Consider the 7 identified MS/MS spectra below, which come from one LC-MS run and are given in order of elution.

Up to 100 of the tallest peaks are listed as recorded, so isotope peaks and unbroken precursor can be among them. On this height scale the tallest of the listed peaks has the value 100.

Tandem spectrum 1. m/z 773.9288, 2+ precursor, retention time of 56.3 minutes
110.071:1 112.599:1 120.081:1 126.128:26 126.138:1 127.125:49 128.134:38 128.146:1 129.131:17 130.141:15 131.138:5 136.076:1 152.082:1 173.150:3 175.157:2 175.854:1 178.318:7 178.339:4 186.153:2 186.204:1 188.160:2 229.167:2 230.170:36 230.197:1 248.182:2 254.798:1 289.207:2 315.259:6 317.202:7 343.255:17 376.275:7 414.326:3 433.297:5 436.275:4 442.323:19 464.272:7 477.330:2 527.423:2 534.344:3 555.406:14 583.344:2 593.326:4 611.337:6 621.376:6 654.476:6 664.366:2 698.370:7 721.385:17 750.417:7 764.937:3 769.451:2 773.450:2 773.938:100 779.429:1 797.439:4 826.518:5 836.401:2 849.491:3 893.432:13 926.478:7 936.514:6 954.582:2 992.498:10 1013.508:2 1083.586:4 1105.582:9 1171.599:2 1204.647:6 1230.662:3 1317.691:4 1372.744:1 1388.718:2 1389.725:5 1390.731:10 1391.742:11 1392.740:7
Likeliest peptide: (+229.16)-SFFSVESGTK(+229.16)
Confidence: confident, 99%
Could also be: -
Protein: Zinc finger protein 638 (ZNF638, Q14966)
Marked peaks: y1 = 376.275, y2 = 477.330, y3 = 534.344, y4 = 621.376, y5 = 750.417, y6 = 849.491, y7 = 936.514, y8 = 1083.586, y9 = 1230.662, b1 = 317.202, b2 = 464.272, b3 = 611.337, b4 = 698.370, b5 = 797.439, b6 = 926.478, b7 = 1013.508, b9 = 1171.599, b3-18 = 593.326, b5-18 = 779.429, a1 = 289.207, a2 = 436.275, a3 = 583.344, immonium F = 120.081, cleaved tag = 230.170, reporter = 126.128, reporter = 127.125, reporter = 128.134, reporter = 129.131, reporter = 130.141, reporter = 131.138

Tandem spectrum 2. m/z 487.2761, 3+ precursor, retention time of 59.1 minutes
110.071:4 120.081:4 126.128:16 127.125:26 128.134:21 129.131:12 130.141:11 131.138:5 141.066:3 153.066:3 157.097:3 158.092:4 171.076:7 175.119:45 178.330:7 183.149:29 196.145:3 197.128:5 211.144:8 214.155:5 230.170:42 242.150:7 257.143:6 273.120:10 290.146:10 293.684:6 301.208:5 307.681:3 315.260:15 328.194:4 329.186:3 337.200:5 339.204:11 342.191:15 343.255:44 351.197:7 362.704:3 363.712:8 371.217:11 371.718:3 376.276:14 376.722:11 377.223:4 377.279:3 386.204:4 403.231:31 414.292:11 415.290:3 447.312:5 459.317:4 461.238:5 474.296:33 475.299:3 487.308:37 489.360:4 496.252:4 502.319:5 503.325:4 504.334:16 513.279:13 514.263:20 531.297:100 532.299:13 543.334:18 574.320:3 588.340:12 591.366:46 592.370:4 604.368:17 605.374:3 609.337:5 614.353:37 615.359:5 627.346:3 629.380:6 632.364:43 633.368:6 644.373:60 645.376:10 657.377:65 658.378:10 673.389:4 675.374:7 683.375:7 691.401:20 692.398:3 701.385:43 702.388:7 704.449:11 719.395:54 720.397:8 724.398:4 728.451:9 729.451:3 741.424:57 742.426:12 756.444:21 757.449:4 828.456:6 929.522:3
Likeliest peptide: (+229.16)-IMGTSPLQIDR
Confidence: confident, 99%
Could also be: -
Protein: Carbamoyl-phosphate synthase [ammonia], mitochondrial (CPS1, P31327)
Marked peaks: y1 = 175.119, y2 = 290.146, y3 = 403.231, y5 = 644.373, y6 = 741.424, y6(2+) = 371.217, y7 = 828.456, b1 = 343.255, b2 = 474.296, b4 = 632.364, b5 = 719.395, y1-17 = 158.092, y2-17 = 273.120, y3-17 = 386.204, y4-18 = 513.279, y4-17 = 514.263, y4-18(2+) = 257.143, y5-17 = 627.346, y6-17 = 724.398, y6-17(2+) = 362.704, b4-18 = 614.353, b5-18 = 701.385, a1 = 315.260, a4 = 604.368, a5 = 691.401, int(PL-28) = 183.149, int(PL) = 211.144, int(LQ-28) = 214.155, int(LQ) = 242.150, int(PLQ) = 339.204, cleaved tag = 230.170, reporter = 126.128, reporter = 127.125, reporter = 128.134, reporter = 129.131, reporter = 130.141, reporter = 131.138, y6(2+) isotope = 371.718, b2 isotope = 475.299, a4 isotope = 605.374, b4-18 isotope = 615.359, b4 isotope = 633.368, y5 isotope = 645.376, a5 isotope = 692.398, b5-18 isotope = 702.388, b5 isotope = 720.397, y6 isotope = 742.426

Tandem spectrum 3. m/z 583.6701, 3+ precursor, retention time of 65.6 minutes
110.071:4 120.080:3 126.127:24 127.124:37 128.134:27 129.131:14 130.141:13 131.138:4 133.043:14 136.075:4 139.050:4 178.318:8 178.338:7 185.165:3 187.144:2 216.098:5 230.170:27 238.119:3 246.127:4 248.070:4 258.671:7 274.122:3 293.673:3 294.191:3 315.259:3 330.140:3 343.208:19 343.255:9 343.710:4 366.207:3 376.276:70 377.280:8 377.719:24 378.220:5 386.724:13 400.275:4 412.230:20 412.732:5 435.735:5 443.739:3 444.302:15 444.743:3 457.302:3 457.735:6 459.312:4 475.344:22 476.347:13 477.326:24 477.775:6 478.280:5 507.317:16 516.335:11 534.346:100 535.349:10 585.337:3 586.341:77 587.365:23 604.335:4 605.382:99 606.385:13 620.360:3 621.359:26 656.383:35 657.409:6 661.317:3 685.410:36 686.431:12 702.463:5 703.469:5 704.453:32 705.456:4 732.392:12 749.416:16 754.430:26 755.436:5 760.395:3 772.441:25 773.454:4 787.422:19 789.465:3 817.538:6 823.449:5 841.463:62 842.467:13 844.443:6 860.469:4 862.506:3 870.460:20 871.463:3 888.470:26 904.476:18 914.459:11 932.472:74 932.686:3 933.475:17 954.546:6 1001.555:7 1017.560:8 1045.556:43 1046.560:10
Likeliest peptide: (+229.16)-LGGEVSC(+57.02)LVAGTK(+229.16)
Confidence: confident, 99%
Could also be: -
Protein: Electron transfer flavoprotein subunit alpha, mitochondrial (ETFA, P13804)
Marked peaks: y1 = 376.276, y2 = 477.326, y3 = 534.346, y4 = 605.382, y5 = 704.453, y6 = 817.538, b1 = 343.255, b2 = 400.275, b3 = 457.302, b4 = 586.341, b5 = 685.410, b6 = 772.441, b7 = 932.472, b8 = 1045.556, y2-18 = 459.312, y3-18 = 516.335, y3-18(2+) = 258.671, y4-18(2+) = 294.191, b6-18 = 754.430, b7-18 = 914.459, a1 = 315.259, a7 = 904.476, a8 = 1017.560, int(C(+57.02)L-28) = 246.127, int(SC(+57.02)) = 248.070, int(C(+57.02)L) = 274.122, immonium C(cam) = 133.043, cleaved tag = 230.170, reporter = 126.127, reporter = 127.124, reporter = 128.134, reporter = 129.131, reporter = 130.141, reporter = 131.138, y1 isotope = 377.280, y3 isotope = 535.349, y4 isotope = 606.385, y5 isotope = 705.456, b6-18 isotope = 755.436, b7 isotope = 933.475, b8 isotope = 1046.560
Likely interfering peptide: (+229.16)-ITPDMTLQNMK(+229.16), charge 3, m/z 583.99; its peaks: b2 = 444.302, y2 = 507.317, y3 = 621.359, b4 = 656.383, y4 = 749.416, b5 = 787.422, y5 = 862.506, b6 = 888.470, b7 = 1001.555

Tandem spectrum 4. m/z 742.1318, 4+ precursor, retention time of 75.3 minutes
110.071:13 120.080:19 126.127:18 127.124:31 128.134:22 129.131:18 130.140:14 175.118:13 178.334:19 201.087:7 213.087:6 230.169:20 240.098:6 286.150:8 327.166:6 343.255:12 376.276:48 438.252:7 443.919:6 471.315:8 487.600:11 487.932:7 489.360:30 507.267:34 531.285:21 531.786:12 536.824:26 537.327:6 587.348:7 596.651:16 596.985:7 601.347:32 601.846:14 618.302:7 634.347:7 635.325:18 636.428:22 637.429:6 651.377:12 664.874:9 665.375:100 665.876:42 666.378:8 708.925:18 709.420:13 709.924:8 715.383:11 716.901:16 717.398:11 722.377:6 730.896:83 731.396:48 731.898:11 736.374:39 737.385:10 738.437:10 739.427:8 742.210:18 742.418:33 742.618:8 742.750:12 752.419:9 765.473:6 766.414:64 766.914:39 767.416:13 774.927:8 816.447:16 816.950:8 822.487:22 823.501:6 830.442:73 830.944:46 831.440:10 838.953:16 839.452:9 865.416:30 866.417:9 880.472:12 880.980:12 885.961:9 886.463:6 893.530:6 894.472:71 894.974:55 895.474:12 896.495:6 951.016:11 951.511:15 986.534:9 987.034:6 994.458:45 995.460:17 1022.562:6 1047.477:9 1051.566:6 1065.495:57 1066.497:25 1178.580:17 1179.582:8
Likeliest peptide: (+229.16)-LQEDK(+229.16)EQMAQQLAEETQGFQR
Confidence: confident, 99%
Could also be: -
Protein: Plectin (PLEC, Q15149)
Marked peaks: y1 = 175.118, y4 = 507.267, y5 = 635.325, y6 = 736.374, y7 = 865.416, y8 = 994.458, y9 = 1065.495, y10 = 1178.580, b1 = 343.255, b2 = 471.315, b4 = 715.383, b5(2+) = 536.824, b6(2+) = 601.347, b7(2+) = 665.375, b8(2+) = 730.896, b9(2+) = 766.414, b10(2+) = 830.442, b11(2+) = 894.472, b12(2+) = 951.016, b13(2+) = 986.534, y2-17 = 286.150, y5-17 = 618.302, y9-18 = 1047.477, b8-17(2+) = 722.377, b11-17(2+) = 885.961, int(AE) = 201.087, immonium F = 120.080, cleaved tag = 230.169, reporter = 126.127, reporter = 127.124, reporter = 128.134, reporter = 129.131, reporter = 130.140, b5(2+) isotope = 537.327, b6(2+) isotope = 601.846, b7(2+) isotope = 665.876, b7(2+) 2nd isotope = 666.378, b8(2+) isotope = 731.396, b8(2+) 2nd isotope = 731.898, b9(2+) isotope = 766.914, b9(2+) 2nd isotope = 767.416, b10(2+) isotope = 830.944, b10(2+) 2nd isotope = 831.440, y7 isotope = 866.417, b11-17(2+) isotope = 886.463, b11(2+) isotope = 894.974, b11(2+) 2nd isotope = 895.474, b12(2+) isotope = 951.511, b13(2+) isotope = 987.034, y8 isotope = 995.460, y9 isotope = 1066.497, y10 isotope = 1179.582

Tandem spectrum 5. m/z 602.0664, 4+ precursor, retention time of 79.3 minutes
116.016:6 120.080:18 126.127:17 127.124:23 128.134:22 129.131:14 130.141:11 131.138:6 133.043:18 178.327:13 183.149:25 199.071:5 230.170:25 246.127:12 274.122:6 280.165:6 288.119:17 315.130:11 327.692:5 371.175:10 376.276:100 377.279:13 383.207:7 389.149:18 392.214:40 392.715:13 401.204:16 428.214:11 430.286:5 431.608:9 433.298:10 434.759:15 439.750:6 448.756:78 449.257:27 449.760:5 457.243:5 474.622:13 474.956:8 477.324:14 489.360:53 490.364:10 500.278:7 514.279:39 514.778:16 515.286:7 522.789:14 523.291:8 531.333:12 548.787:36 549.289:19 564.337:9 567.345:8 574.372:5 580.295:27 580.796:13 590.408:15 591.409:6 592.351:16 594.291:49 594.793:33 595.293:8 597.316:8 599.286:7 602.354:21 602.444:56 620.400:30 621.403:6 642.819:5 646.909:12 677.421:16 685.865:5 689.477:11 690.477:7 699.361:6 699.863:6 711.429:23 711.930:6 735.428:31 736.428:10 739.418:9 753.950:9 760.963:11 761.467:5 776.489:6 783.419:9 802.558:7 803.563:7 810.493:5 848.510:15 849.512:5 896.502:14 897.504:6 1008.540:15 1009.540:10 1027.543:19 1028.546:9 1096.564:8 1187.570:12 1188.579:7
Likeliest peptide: (+229.16)-SLHSELMC(+57.02)PIC(+57.02)LDMLK(+229.16)
Confidence: confident, 99%
Could also be: -
Marked peaks: y1 = 376.276, y2 = 489.360, y3 = 620.400, y4 = 735.428, y5 = 848.510, y6 = 1008.540, b2 = 430.286, b3 = 567.345, b4(2+) = 327.692, b5 = 783.419, b5(2+) = 392.214, b6 = 896.502, b6(2+) = 448.756, b7 = 1027.543, b7(2+) = 514.279, b8 = 1187.570, b8(2+) = 594.291, b9(2+) = 642.819, b10(2+) = 699.361, b5-18(2+) = 383.207, b6-18(2+) = 439.750, int(IC(+57.02)-28) = 246.127, int(IC(+57.02)) = 274.122, int(C(+57.02)PI) = 371.175, int(C(+57.02)LD) = 389.149, int(PIC(+57.02)LD) = 599.286, immonium C(cam) = 133.043, cleaved tag = 230.170, reporter = 126.127, reporter = 127.124, reporter = 128.134, reporter = 129.131, reporter = 130.141, reporter = 131.138, y1 isotope = 377.279, b5(2+) isotope = 392.715, b6(2+) isotope = 449.257, b6(2+) 2nd isotope = 449.760, y2 isotope = 490.364, b7(2+) isotope = 514.778, b8(2+) isotope = 594.793, b8(2+) 2nd isotope = 595.293, y3 isotope = 621.403, b10(2+) isotope = 699.863, y4 isotope = 736.428, y5 isotope = 849.512, b6 isotope = 897.504, y6 isotope = 1009.540, b7 isotope = 1028.546, b8 isotope = 1188.579

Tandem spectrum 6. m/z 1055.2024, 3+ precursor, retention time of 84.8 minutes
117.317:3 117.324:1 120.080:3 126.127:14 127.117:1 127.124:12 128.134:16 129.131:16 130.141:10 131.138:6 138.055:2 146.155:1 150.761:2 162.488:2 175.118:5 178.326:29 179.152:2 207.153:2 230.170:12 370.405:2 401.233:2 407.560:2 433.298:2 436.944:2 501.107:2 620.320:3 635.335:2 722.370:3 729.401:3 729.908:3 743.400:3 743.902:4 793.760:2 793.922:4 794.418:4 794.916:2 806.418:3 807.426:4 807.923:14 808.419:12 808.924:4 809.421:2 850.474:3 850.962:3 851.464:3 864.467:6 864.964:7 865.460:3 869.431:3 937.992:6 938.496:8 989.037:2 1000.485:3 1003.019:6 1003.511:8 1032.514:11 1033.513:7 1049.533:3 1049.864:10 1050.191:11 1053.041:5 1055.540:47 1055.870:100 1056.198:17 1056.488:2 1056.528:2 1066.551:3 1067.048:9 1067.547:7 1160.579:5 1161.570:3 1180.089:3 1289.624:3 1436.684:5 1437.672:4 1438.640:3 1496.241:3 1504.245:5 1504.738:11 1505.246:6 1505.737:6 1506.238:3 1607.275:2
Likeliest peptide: (+229.16)-GNFSSFMQK(+229.16)EIFEQPESVVNTMR
Confidence: confident, 99%
Could also be: -
Protein: Glutamine--fructose-6-phosphate aminotransferase [isomerizing] 1 (GFPT1, Q06210)
Marked peaks: y1 = 175.118, y5 = 620.320, y7 = 806.418, y9 = 1032.514, y10 = 1160.579, y11 = 1289.624, y12 = 1436.684, b2 = 401.233, b4 = 635.335, b5 = 722.370, b6 = 869.431, b7 = 1000.485, b9(2+) = 743.400, b10(2+) = 807.923, b11(2+) = 864.467, b12(2+) = 937.992, b14(2+) = 1066.551, precursor-17(3+) = 1049.533, immonium F = 120.080, cleaved tag = 230.170, reporter = 126.127, reporter = 127.124, reporter = 128.134, reporter = 129.131, reporter = 130.141, reporter = 131.138, b9(2+) isotope = 743.902, b10(2+) isotope = 808.419, b10(2+) 2nd isotope = 808.924, b10(2+) 3rd isotope = 809.421, b11(2+) isotope = 864.964, b11(2+) 2nd isotope = 865.460, b12(2+) isotope = 938.496, y9 isotope = 1033.513, precursor-17(3+) isotope = 1049.864, precursor-17(3+) 2nd isotope = 1050.191

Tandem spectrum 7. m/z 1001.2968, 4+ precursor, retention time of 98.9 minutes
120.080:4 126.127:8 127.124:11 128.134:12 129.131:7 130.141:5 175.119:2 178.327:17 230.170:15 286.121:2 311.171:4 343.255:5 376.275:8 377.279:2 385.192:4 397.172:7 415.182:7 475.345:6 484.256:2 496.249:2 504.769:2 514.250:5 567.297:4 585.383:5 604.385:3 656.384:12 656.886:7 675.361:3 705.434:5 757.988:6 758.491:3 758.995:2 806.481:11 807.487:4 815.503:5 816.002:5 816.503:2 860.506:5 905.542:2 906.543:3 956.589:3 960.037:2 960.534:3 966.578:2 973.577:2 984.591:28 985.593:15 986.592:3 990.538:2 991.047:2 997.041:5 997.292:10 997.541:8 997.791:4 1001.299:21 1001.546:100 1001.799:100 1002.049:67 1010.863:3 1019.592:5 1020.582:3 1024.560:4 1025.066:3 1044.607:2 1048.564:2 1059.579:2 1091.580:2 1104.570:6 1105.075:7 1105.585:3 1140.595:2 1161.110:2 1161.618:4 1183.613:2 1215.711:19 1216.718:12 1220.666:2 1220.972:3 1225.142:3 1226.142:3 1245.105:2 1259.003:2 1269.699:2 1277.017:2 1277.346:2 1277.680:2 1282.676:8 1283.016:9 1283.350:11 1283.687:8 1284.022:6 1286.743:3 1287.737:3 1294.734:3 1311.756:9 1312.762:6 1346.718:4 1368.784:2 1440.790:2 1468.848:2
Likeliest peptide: (+229.16)-LLEFQLALK(+229.16)DC(+57.02)EEC(+57.02)IQLEPTFIK(+229.16)GYTR
Confidence: confident, 99%
Could also be: -
Protein: Stress-induced-phosphoprotein 1 (STIP1, P31948)
Marked peaks: y1 = 175.119, y4 = 496.249, y6 = 966.578, y9 = 1311.756, y9(2+) = 656.384, y10 = 1440.790, b1 = 343.255, b3 = 585.383, b5 = 860.506, b6 = 973.577, b9(2+) = 757.988, b10(2+) = 815.503, b12(2+) = 960.037, b13(2+) = 1024.560, b14(2+) = 1104.570, b15(2+) = 1161.110, b16(2+) = 1225.142, y9-17 = 1294.734, precursor-17(4+) = 997.041, precursor(4+) = 1001.299, immonium F = 120.080, cleaved tag = 230.170, reporter = 126.127, reporter = 127.124, reporter = 128.134, reporter = 129.131, reporter = 130.141, y9(2+) isotope = 656.886, b9(2+) isotope = 758.491, b9(2+) 2nd isotope = 758.995, b10(2+) isotope = 816.002, b10(2+) 2nd isotope = 816.503, b12(2+) isotope = 960.534, precursor-17(4+) isotope = 997.292, precursor-17(4+) 2nd isotope = 997.541, precursor-17(4+) 3rd isotope = 997.791, b13(2+) isotope = 1025.066, b14(2+) isotope = 1105.075, b14(2+) 2nd isotope = 1105.585, b15(2+) isotope = 1161.618, y9 isotope = 1312.762

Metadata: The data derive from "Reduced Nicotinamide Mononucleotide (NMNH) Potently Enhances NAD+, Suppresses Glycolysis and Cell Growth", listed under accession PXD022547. organism=Homo sapiens. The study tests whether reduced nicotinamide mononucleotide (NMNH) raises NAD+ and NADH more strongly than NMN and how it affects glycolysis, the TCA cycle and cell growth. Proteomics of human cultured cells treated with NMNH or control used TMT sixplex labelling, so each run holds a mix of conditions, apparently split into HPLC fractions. Protein digestion was performed with trypsin. Fragmentation: HCD; instrument: Orbitrap Fusion Lumos.